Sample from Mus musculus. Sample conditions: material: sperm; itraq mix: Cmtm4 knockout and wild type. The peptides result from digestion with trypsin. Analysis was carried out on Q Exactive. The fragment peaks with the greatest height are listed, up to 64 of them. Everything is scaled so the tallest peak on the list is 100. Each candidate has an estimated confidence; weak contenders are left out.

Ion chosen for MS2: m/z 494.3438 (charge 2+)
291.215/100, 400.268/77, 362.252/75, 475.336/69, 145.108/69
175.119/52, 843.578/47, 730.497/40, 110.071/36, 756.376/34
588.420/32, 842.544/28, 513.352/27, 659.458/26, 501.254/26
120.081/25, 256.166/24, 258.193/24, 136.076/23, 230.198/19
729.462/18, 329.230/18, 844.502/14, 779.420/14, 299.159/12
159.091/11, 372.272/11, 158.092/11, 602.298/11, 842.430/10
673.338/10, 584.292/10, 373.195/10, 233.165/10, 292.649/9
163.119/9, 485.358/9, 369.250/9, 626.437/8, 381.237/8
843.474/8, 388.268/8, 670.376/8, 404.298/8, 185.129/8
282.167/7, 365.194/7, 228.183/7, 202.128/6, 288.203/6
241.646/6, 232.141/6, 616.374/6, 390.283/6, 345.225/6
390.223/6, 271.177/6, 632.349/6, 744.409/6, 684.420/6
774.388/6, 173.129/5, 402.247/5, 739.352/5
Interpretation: [iTRAQ4plex]-LAAILAK[iTRAQ4plex]
Conf.: 99%
Other possibilities: none found
Modifications: an iTRAQ 4-plex tag on the N-terminus and an iTRAQ 4-plex tag on K7
Theoretical neutral mass: 986.6732 Da
Error: -0.1 ppm
Intensity explained: 53%
Bond coverage: 6 of 6
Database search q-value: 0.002
Species: Mus musculus
Order not shown by the fragments: none
Ion assignments: 291.215 y1 | 400.268 b3 | 362.252 y2 | 475.336 y3 | 145.108 whole tag | 730.497 y6 | 588.420 y4 | 513.352 b4 | 659.458 y5 | 256.166 AAI internal | 258.193 b1 | 230.198 a1 | 329.230 b2 | 372.272 a3 | 485.358 a4 | 369.250 AAIL internal | 626.437 b5 | 185.129 AI internal | 345.225 y2-NH3